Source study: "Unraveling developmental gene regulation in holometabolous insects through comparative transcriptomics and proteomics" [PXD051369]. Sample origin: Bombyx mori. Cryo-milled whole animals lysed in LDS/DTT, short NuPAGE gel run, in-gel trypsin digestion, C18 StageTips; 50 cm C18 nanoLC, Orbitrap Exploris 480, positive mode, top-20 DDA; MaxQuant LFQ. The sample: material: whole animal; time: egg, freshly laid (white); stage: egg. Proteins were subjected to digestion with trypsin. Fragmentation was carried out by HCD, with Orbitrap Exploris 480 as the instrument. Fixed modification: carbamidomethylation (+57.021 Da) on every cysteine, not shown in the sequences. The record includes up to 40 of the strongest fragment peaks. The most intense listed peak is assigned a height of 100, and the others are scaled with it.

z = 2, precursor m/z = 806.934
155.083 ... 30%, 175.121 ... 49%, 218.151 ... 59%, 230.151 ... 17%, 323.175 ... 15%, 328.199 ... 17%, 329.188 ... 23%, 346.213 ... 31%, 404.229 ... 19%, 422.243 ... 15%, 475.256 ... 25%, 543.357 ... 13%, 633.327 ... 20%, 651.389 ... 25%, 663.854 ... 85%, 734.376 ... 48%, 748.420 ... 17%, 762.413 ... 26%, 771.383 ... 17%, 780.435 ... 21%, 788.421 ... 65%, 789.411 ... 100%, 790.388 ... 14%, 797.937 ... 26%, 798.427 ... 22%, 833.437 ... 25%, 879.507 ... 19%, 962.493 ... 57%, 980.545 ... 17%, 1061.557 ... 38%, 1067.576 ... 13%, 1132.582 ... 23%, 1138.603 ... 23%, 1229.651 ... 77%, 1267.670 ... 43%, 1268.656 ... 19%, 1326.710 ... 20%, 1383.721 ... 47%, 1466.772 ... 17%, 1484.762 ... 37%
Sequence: KTGPPAVEVTSAEQAK
P(correct): 99%
Lower-ranked matches: -
Mods: none | Monoisotopic mass: 1611.8468 Da | Matched intensity: 74% | Bonds covered: 15 of 15 | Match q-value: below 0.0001 | Protein: Protein disulfide-isomerase (PDI, Q9GPH2) | Neutral mass: 1611.853 Da
Assignments:
y2	218.151
y3	346.213
y4	475.256
y6	633.327
y7	734.376
y8	833.437
y9	962.493
y10	1061.557
y11	1132.582
y12	1229.651
y13	1326.710
y13++	663.854
y14	1383.721
y15	1484.762
b2	230.151
b7	651.389
b8	780.435
b9	879.507
b10	980.545
b11	1067.576
b12	1138.603
b13	1267.670
b15	1466.772
y3-H2O	328.199
y3-NH3	329.188
b8-H2O	762.413
parent-H2O++	797.937
parent-NH3++	798.427
internal GP	155.083
internal GPPA	323.175